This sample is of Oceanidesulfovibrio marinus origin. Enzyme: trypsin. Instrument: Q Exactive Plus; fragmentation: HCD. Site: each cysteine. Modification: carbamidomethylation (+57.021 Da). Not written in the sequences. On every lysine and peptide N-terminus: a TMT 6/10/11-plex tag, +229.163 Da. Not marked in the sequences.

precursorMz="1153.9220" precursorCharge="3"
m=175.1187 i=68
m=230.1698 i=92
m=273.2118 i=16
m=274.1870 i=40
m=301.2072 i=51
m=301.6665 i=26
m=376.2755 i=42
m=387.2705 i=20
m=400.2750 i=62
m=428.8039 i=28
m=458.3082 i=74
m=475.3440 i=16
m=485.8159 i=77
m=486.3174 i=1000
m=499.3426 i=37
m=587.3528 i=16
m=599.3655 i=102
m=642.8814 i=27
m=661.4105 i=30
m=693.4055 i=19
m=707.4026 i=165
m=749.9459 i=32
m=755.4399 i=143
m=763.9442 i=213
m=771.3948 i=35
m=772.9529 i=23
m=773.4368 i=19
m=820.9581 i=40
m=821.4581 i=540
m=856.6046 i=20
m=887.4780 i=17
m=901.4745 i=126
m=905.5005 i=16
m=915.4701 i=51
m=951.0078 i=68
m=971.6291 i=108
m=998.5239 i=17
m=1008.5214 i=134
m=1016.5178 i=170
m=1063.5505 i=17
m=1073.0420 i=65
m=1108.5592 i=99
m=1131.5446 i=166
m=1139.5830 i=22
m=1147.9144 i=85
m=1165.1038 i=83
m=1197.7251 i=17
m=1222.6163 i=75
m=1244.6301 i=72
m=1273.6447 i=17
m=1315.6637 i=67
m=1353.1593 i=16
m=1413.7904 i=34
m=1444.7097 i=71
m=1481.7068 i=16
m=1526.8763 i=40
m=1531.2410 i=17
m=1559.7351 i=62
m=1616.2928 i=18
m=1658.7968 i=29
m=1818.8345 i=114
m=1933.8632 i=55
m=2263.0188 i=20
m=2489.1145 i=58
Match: AVVKDPESELDCVDEAIDTCPAEAIVR (confidence 0.99)
Calculated mass: 3458.7315 Da; Mass error: +3.7 ppm; Cleavages seen: 24 of 26; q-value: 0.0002; Observed mass: 3458.744 Da
Peak labels: 486.3174 [b5^2+], 821.4581 [b11^2+], 763.9442 [b10^2+], 1016.5178 [y9], 1131.5446 [y10], 707.4026 [b9^2+], 755.4399 [y7], 1008.5214 [b14^2+], 901.4745 [b12^2+], 1818.8345 [y16], 971.6291 [b5], 599.3655 [b7^2+], 1108.5592 [b16^2+], 230.1698 [cleaved tag], 1147.9144 [prec-H2O^3+], 1165.1038 [b17^2+], 1222.6163 [b18^2+], 458.3082 [y4], 1244.6301 [y11], 1444.7097 [y13], 175.1187 [y1], 951.0078 [b13^2+], 1315.6637 [y12], 1073.0420 [b15^2+], 400.2750 [b2], 1559.7351 [y14], 2489.1145 [y22], 1933.8632 [y17], 915.4701 [y8], 301.2072 [b1], 274.1870 [y2], 1526.8763 [b10], 499.3426 [b3], 1413.7904 [b9], 1658.7968 [y15], 428.8039 [b4^2+], 642.8814 [b8^2+], 2263.0188 [y20], 856.6046 [b4], 387.2705 [y3], 1197.7251 [b7], 273.2118 [a1], 587.3528 [y5], 1353.1593 [b20^2+]